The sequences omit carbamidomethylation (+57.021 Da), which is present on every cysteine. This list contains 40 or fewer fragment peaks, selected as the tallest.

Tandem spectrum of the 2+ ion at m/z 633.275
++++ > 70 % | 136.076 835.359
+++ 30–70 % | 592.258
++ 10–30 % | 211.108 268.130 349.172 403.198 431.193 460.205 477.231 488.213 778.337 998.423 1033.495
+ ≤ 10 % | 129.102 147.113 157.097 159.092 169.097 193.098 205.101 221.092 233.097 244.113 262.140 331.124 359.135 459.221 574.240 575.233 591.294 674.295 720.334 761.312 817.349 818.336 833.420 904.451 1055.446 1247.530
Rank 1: LN[Ammonia-loss]GYGWDQSDK (prob. 0.75)
Precursor neutral mass: 1264.535 Da
Labelled peaks:
129.102,y1-H2O
136.076,Y immonium
147.113,y1
159.092,W immonium
193.098,b2-H2O
211.108,b2
221.092,int(GY)
262.140,y2
268.130,b3
331.124,int(DQS)
349.172,y3
359.135,int(GWD)
403.198,a4
431.193,b4
459.221,y4-H2O
460.205,y4-NH3
477.231,y4
488.213,b5
575.233,y5-NH3
592.258,y5
674.295,b6
761.312,y6-NH3
778.337,y6
817.349,y7-H2O
818.336,y7-NH3
835.359,y7
998.423,y8
1055.446,y9

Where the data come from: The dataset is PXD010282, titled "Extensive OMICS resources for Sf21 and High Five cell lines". Species listed for the study: Spodoptera frugiperda and Trichoplusia ni. Experimental condition: strain: High Five; material: cells; extract: tryptic peptides, high pH reversed-phase prefractionated; method: MaxQuant Andromeda peak list, HCD FTMS. Protein digestion was performed with trypsin. These are deconvoluted peaks, so an ion of higher charge, the precursor included, can appear at its 1+ m/z.